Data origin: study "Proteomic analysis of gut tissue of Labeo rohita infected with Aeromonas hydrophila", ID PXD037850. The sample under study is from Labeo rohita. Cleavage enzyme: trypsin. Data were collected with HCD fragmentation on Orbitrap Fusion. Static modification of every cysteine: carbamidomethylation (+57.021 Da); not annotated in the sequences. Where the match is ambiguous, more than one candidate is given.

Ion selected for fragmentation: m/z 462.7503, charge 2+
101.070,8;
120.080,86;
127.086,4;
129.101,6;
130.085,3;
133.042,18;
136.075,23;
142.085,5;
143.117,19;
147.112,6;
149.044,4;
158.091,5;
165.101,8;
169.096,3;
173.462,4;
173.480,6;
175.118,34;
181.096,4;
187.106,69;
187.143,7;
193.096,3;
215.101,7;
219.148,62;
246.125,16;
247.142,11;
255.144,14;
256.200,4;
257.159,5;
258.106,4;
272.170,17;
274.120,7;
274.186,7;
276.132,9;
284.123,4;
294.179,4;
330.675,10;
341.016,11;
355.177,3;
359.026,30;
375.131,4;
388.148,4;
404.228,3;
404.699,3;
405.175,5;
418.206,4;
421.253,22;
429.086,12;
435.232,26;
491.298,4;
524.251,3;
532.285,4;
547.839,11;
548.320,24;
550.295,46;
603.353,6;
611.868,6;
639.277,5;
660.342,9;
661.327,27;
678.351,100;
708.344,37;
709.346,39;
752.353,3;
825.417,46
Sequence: VFQEFVR (0.99)
Modified residues: none
Elemental formula: C44H65N11O11
Monoisotopic mass: 923.4865 Da
Share of listed intensity explained: 51%
Cleavages seen: 6 of 6
Neutral mass: 923.486 Da
Residues whose order the peaks leave open: none
Explained peaks: [(678.351, "y5"), (120.080, "Imm-F"), (219.148, "a2"), (550.295, "y4"), (825.417, "y6"), (175.118, "y1"), (661.327, "y5-17"), (421.253, "y3"), (247.142, "b2"), (330.675, "y5-18^2+"), (660.342, "y5-18"), (276.132, "int FQ"), (101.070, "Imm-Q"), (274.186, "y2"), (257.159, "y2-17"), (405.175, "int FQE"), (158.091, "y1-17"), (532.285, "y4-18"), (258.106, "int QE"), (404.699, "y6-17^2+"), (404.228, "y3-17")]